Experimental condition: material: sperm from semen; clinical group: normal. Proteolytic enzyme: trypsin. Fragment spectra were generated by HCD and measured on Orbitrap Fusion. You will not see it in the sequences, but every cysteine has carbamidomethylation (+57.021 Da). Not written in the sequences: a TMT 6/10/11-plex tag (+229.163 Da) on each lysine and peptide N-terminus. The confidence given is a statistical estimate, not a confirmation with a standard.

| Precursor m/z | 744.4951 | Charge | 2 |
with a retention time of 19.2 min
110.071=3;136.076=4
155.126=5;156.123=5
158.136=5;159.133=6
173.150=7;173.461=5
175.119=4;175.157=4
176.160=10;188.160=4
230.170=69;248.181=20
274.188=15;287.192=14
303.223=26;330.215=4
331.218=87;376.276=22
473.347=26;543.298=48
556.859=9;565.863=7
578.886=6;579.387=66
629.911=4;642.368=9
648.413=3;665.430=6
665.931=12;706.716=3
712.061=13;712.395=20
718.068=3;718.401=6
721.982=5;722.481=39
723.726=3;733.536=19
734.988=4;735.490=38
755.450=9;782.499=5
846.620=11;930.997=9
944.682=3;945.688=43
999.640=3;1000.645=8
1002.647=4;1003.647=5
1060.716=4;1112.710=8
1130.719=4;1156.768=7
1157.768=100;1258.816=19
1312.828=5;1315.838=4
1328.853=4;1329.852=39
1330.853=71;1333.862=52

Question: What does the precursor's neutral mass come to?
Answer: The calculation (m/z − 1.00728) × 2 returns 1486.976 Da.

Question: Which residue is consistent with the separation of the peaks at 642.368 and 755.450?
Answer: Gap 113.082: leucine or isoleucine (L/I), residue mass 113.084.

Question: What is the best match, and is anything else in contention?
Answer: TPDVLKK (confidence 99%)

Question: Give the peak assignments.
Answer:
- y1, 376.28
- y2, 733.54
- y3, 846.62
- y4, 945.69
- y4++, 473.35
- y5, 1060.72
- y6, 1157.77
- y6++, 579.39
- b1, 331.22
- b3, 543.30
- b4, 642.37
- b5, 755.45
- b6, 1112.71
- b6++, 556.86
- a1, 303.22
- precursor-H2O++, 735.49
- internal PDVLK, 782.50
- intact tag, 230.17

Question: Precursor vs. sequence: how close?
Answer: With a calculated m/z of 744.4919, the error comes to +4.4 ppm.

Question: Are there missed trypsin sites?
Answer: 1 left uncut: after K6.